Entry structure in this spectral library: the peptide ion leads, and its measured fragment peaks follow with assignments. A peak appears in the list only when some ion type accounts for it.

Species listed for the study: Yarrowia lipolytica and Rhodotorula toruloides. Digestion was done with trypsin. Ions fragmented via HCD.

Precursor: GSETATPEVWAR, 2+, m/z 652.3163
117.0649 [2] (a2)
127.0490 [6] (b2-H2O)
145.0596 [4] (b2)
145.0959 [1] (internal TA-CO)
173.0912 [3] (internal TA)
175.1172 [5] (y1)
199.0711 [2] (internal SE-H2O)
199.1058 [1] (internal TP)
213.0863 [4] (internal ET-H2O)
217.0806 [1] (internal SE)
227.1010 [2] (internal PE)
231.0949 [3] (internal ET)
246.1530 [3] (y2)
256.0914 [8] (b3-H2O)
274.1020 [3] (b3)
300.1180 [4] (internal SET-H2O)
318.1302 [2] (internal SET)
326.1716 [2] (internal PEV)
357.1382 [7] (b4-H2O)
375.1504 [5] (b4)
379.2009 [4] (y6^2+)
420.7203 [3] (y7-H2O^2+)
428.1755 [10] (b5-H2O)
429.7268 [2] (y7^2+)
432.2335 [8] (y3)
446.1857 [4] (b5)
456.2381 [5] (y8-H2O^2+)
506.7604 [4] (y9-H2O^2+)
529.2241 [10] (b6-H2O)
531.3021 [8] (y4)
547.2338 [4] (b6)
643.3105 [16] (prec-H2O^2+)
660.3416 [4] (y5)
740.3630 [2] (y6-NH3)
757.3975 [100] (y6)
840.4398 [3] (y7-H2O)
858.4445 [52] (y7)
911.4673 [8] (y8-H2O)
929.4811 [31] (y8)
1012.5154 [6] (y9-H2O)
1030.5294 [19] (y9)
Probability correct: 99%

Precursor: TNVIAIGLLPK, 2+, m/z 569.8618
129.1015 [23] (y1-H2O)
216.0966 [100] (b2)
244.1639 [52] (y2)
298.1385 [14] (b3-NH3)
315.1645 [63] (b3)
411.2194 [30] (b4-NH3)
428.2499 [26] (b4)
527.3516 [27] (y5)
640.4411 [27] (y6)
711.4752 [81] (y7)
824.5571 [100] (y8)
923.6188 [38] (y9)
Probability correct: 99%

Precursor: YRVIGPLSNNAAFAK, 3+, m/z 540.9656
120.0799 [8] (imm. F)
129.1013 [8] (y1-H2O)
130.0853 [5] (y1-NH3)
136.0745 [15] (imm. Y)
147.1116 [11] (y1)
155.0800 [4] (internal GP)
183.1480 [7] (internal PL-CO)
185.1638 [8] (internal VI-CO)
201.1225 [4] (y2-NH3)
202.0818 [5] (internal SN)
211.1427 [6] (internal PL)
213.1586 [4] (internal VI)
218.1485 [9] (y2)
295.1760 [3] (b5^2+)
303.1455 [3] (b2-NH3)
320.1719 [4] (b2)
343.7015 [32] (b6^2+)
365.2168 [15] (y3)
387.1618 [4] (internal SNNA)
403.1991 [3] (y8-NH3^2+)
419.2384 [6] (b3)
434.7509 [3] (b8-H2O^2+)
436.2520 [20] (y4)
443.7599 [9] (b8^2+)
504.3271 [3] (a4)
507.2912 [20] (y5)
507.7725 [5] (y10-H2O^2+)
508.2637 [7] (y10-NH3^2+)
516.7750 [6] (y10^2+)
517.2751 [6] (y10^2+ M+1)
532.3186 [14] (b4)
534.9611 [10] (prec-H2O^3+)
535.2916 [20] (prec-NH3^3+)
536.7750 [3] (y11-NH3^2+)
549.2856 [4] (b10-NH3^2+)
557.7997 [4] (b10^2+)
589.3447 [100] (b5)
593.3237 [4] (b11^2+)
604.3107 [3] (y6-NH3)
621.3337 [22] (y6)
686.3943 [5] (b6)
718.3431 [4] (y7-NH3)
735.3774 [30] (y7)
771.4841 [11] (a7)
799.4799 [31] (b7)
804.4055 [4] (y8-H2O)
805.3843 [20] (y8-NH3)
822.4084 [76] (y8)
868.4921 [5] (b8-H2O)
886.5135 [11] (b8)
918.4724 [7] (y9-NH3)
935.4920 [11] (y9)
1000.5435 [4] (b9)
Probability correct: 99%

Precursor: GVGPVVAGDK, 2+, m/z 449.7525
127.0856 [15] (internal GP-CO)
129.1011 [81] (a2)
155.0804 [19] (internal GP)
157.0957 [22] (b2)
254.1485 [17] (internal VGP)
319.1608 [10] (y3)
343.1956 [33] (y7^2+)
371.7069 [36] (y8^2+)
390.1970 [26] (y4)
440.7456 [31] (prec-H2O^2+)
489.2657 [41] (y5)
588.3331 [28] (y6)
685.3857 [24] (y7)
742.4075 [100] (y8)
Probability correct: 99%

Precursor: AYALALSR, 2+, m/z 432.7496
136.0746 [41] (imm. Y)
157.1324 [5] (internal AL-CO)
175.1178 [5] (y1)
185.1273 [5] (internal AL)
207.1116 [71] (a2)
235.1065 [36] (b2)
245.1234 [3] (y2-NH3)
256.1643 [4] (internal ALA)
262.1496 [4] (y2)
306.1436 [20] (b3)
358.2075 [2] (y3-NH3)
375.2338 [12] (y3)
391.2323 [1] (a4)
419.2242 [1] (b4)
429.2453 [1] (y4-NH3)
446.2712 [41] (y4)
559.3548 [39] (y5)
612.3816 [1] (y6-H2O)
613.3633 [1] (y6-NH3)
630.3918 [100] (y6)
793.4556 [4] (y7)
Probability correct: 99%